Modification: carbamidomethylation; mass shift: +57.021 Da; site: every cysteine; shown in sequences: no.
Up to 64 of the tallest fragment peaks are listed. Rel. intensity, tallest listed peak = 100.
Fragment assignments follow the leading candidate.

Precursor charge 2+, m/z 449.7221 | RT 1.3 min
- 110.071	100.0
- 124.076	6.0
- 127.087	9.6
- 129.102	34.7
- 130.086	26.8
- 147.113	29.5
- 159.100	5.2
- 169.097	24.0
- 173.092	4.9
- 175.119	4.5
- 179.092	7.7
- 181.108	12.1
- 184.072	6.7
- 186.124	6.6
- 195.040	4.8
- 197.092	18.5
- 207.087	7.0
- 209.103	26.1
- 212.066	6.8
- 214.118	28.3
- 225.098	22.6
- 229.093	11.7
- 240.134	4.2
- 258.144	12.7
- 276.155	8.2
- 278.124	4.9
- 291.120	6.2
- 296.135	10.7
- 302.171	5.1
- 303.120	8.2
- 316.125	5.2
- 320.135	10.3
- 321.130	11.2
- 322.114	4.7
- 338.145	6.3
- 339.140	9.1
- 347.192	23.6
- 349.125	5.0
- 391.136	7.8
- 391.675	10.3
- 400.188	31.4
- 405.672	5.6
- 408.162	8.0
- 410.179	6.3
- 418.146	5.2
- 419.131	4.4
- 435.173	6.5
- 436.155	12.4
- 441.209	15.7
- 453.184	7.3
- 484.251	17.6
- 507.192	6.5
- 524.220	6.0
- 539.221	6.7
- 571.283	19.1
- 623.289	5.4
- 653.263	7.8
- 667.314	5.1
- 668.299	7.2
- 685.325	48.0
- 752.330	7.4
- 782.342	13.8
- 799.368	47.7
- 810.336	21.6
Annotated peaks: y1 (147.113); y2 (276.155); y3 (347.192); y4 (484.251); y5 (571.283); y6 (685.325); y7 (799.368); y7++ (400.188); b2 (214.118); b6 (623.289); b7 (752.330); y1-H2O (129.102); y1-NH3 (130.086); y2-H2O (258.144); y6-H2O (667.314); y6-NH3 (668.299); y7-NH3 (782.342); y7-NH3++ (391.675); b2-NH3 (197.092); a2 (186.124); precursor-NH3++ (441.209); internal HA-CO (181.108); internal SH-H2O (207.087); internal HA (209.103); internal SH (225.098); internal NN (229.093); internal SHA-H2O (278.124); internal SHA (296.135); internal NNS (316.125); internal HAE-H2O (320.135); internal NSH-H2O (321.130); internal HAE (338.145); internal NSH (339.140); internal NSHA (410.179); internal NNSH (453.184); immonium H (110.071)
Best candidate: VNNSHAEK (firm, 99%)
PTMs: none
Calculated monoisotopic mass: 897.4304 Da
Precursor mass error: -0.9 ppm
Intensity explained: 76%
Cleavages seen: 7 of 7
Measured neutral mass: 897.430 Da

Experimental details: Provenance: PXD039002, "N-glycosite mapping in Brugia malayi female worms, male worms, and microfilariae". The analysed material came from Brugia malayi. The sample: material: microfilariae; time: microfilariae; treatment: PNGase F deglycosylation in 18O water; extract: total tryptic peptides (no enrichment). The proteins had been digested by trypsin. Acquisition details: instrument Q Exactive, fragmentation HCD.